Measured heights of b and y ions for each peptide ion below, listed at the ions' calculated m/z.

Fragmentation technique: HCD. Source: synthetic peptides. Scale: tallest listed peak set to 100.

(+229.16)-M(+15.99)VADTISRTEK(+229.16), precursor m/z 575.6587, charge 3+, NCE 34
> 376.276/7 (y1)
> 377.206/2 (b1)
> 381.737/2 (y4++)
> 425.253/1 (y5++)
> 476.274/2 (b2)
> 481.795/2 (y6++)
> 505.318/5 (y2)
> 532.319/100 (y7++)
> 547.311/1 (b3)
> 560.305/3 (b8++)
> 589.833/2 (y8++)
> 606.366/11 (y3)
> 625.351/6 (y9++)
> 662.338/13 (b4)
> 674.885/10 (y10++)
> 763.386/4 (b5)

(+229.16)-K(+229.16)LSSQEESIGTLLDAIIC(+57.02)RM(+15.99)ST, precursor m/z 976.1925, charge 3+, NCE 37
> 294.218/3 (b1++)
> 350.760/4 (b2++)
> 394.276/7 (b3++)
> 437.792/6 (b4++)
> 501.821/19 (b5++)
> 510.234/3 (y4)
> 566.342/42 (b6++)
> 587.428/11 (b1)
> 630.864/79 (b7++)
> 670.265/6 (y5)
> 674.380/100 (b8++)
> 700.512/4 (b2)
> 730.922/24 (b9++)
> 759.432/32 (b10++)
> 783.349/8 (y6)
> 809.956/23 (b11++)
> 866.498/8 (b12++)
> 874.576/3 (b4)
> 896.433/5 (y7)
> 923.040/2 (b13++)
> 967.470/10 (y8)
> 980.554/12 (b14++)
> 1002.635/4 (b5)
> 1016.072/5 (b15++)
> 1082.497/9 (y9)
> 1195.581/6 (y10)
> 1260.720/7 (b7)
> 1308.665/2 (y11)
> 1347.752/8 (b8)
> 1460.836/3 (b9)
> 1466.734/2 (y13)

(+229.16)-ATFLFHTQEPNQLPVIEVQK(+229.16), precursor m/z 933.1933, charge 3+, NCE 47
> 301.207/24 (b1)
> 302.205/2 (y3++)
> 376.276/38 (y1)
> 402.255/44 (b2)
> 473.771/13 (b6++)
> 504.334/26 (y2)
> 521.329/24 (y7++)
> 524.295/16 (b7++)
> 549.323/86 (b3)
> 588.324/5 (b8++)
> 603.403/16 (y3)
> 652.845/5 (b9++)
> 662.407/100 (b4)
> 732.445/10 (y4)
> 809.476/58 (b5)
> 845.529/6 (y5)
> 944.598/1 (y6)
> 946.535/6 (b6)
> 1041.651/7 (y7)
> 1047.583/2 (b7)

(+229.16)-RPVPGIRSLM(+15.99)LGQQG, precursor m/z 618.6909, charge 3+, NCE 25
> 204.098/44 (y2)
> 676.905/11 (b10++)
> 733.447/22 (b11++)
> 761.958/33 (b12++)
> 825.987/100 (b13++)

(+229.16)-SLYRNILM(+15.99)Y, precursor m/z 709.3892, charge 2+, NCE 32
> 182.081/15 (y1)
> 317.202/19 (b1)
> 329.117/19 (y2)
> 375.229/17 (b4++)
> 430.286/19 (b2)
> 432.250/34 (b5++)
> 442.201/5 (y3)
> 488.793/36 (b6++)
> 545.335/100 (b7++)
> 593.350/22 (b3)
> 618.852/44 (b8++)
> 749.451/7 (b4)
> 825.429/3 (y6)
> 863.494/5 (b5)
> 976.578/10 (b6)
> 988.492/5 (y7)
> 1089.662/19 (b7)
> 1101.576/5 (y8)

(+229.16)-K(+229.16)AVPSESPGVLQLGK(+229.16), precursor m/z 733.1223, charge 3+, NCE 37
> 294.218/4 (b1++)
> 329.736/22 (b2++)
> 376.276/18 (y1)
> 379.270/49 (b3++)
> 427.797/2 (b4++)
> 433.297/85 (y2)
> 471.313/12 (b5++)
> 520.837/11 (y8++)
> 535.834/42 (b6++)
> 546.381/69 (y3)
> 564.353/3 (y9++)
> 579.350/58 (b7++)
> 587.428/13 (b1)
> 627.877/4 (b8++)
> 656.387/100 (b9++)
> 658.465/24 (b2)
> 674.440/49 (y4)
> 705.922/42 (b10++)
> 757.534/53 (b3)
> 762.464/15 (b11++)
> 787.524/49 (y5)
> 826.493/7 (b12++)
> 886.592/5 (y6)
> 941.618/4 (b5)
> 943.614/11 (y7)
> 1040.667/20 (y8)
> 1070.661/18 (b6)
> 1127.699/6 (y9)
> 1157.693/25 (b7)
> 1311.767/7 (b9)
> 1343.773/1 (y11)
> 1410.836/5 (b10)
> 1440.826/7 (y12)
> 1523.920/2 (b11)

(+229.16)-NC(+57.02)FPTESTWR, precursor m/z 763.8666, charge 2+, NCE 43
> 175.119/84 (y1)
> 344.213/64 (b1)
> 361.198/15 (y2)
> 462.246/6 (y3)
> 504.244/100 (b2)
> 549.278/40 (y4)
> 651.312/74 (b3)
> 678.321/8 (y5)
> 748.365/2 (b4)
> 779.368/5 (y6)
> 849.413/12 (b5)
> 876.421/30 (y7)
> 978.455/12 (b6)
> 1023.489/8 (y8)
> 1065.487/7 (b7)
> 1183.520/7 (y9)
> 1352.614/7 (b9)

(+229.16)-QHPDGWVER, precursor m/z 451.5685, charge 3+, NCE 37
> 175.119/32 (y1)
> 248.147/5 (b2++)
> 304.162/7 (y2)
> 354.187/10 (b4++)
> 358.229/100 (b1)
> 382.698/5 (b5++)
> 403.230/16 (y3)
> 429.709/5 (y7++)
> 475.738/1 (b6++)
> 495.288/49 (b2)
> 589.309/7 (y4)
> 646.331/57 (y5)
> 707.367/1 (b4)
> 761.358/44 (y6)
> 764.389/3 (b5)
> 858.410/10 (y7)

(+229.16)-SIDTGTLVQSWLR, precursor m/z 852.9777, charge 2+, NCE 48
> 175.119/100 (y1)
> 288.203/19 (y2)
> 317.202/94 (b1)
> 430.286/23 (b2)
> 474.282/8 (y3)
> 545.313/64 (b3)
> 561.314/8 (y4)
> 646.361/13 (b4)
> 689.373/4 (y5)
> 703.382/25 (b5)
> 788.441/3 (y6)
> 804.430/40 (b6)
> 901.525/2 (y7)
> 917.514/18 (b7)
> 1016.583/5 (b8)
> 1059.595/3 (y9)
> 1144.641/1 (b9)
> 1160.642/10 (y10)
> 1275.669/2 (y11)

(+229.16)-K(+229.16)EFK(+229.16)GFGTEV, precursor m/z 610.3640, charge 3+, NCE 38
> 118.086/48 (y1)
> 247.129/10 (y2)
> 294.218/48 (b1++)
> 358.739/100 (b2++)
> 432.273/33 (b3++)
> 587.428/19 (b1)
> 639.413/29 (b5++)
> 712.947/52 (b6++)
> 716.471/14 (b2)
> 741.458/48 (b7++)
> 791.982/48 (b8++)
> 856.503/43 (b9++)
> 966.546/24 (y7)
> 1113.614/24 (y8)
> 1242.657/10 (y9)